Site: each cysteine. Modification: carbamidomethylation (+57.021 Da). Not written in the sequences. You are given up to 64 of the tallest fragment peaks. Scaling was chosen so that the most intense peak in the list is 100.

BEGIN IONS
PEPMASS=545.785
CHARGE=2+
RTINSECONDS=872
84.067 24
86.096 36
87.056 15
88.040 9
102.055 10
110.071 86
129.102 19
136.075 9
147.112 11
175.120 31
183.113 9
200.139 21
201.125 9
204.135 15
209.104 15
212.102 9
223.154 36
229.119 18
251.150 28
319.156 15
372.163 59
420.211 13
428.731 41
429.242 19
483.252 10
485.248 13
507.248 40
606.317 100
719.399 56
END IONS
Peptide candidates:
- YAHIVSSASR [99%]
Modified residues: none
Protein match: Dihydroxy-acid dehydratase (ilvD, Q04I44)
Residues: 543-552
Precursor neutral mass: 1089.555 Da
Residues whose order the peaks leave open: Y1-A2, S6-S9
Assigned peaks:
86.096 → immonium L/I
110.071 → immonium H
136.075 → immonium Y
175.120 → y1
209.104 → int. AH
223.154 → int. HI-CO
251.150 → int. HI
372.163 → b3
428.731 → y8++
485.248 → b4
507.248 → y5
606.317 → y6
719.399 → y7

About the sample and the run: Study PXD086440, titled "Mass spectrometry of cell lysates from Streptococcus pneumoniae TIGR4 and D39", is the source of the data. Species listed for the study: Streptococcus pneumoniae TIGR4 and Streptococcus pneumoniae D39. Sample details: strain: TIGR4; genotype: wild type; material: cell lysate; extract: size-exclusion fractions 4-5, >10 kDa, SDS-PAGE band. Digestion enzyme: trypsin. Data were collected on Q Exactive HF.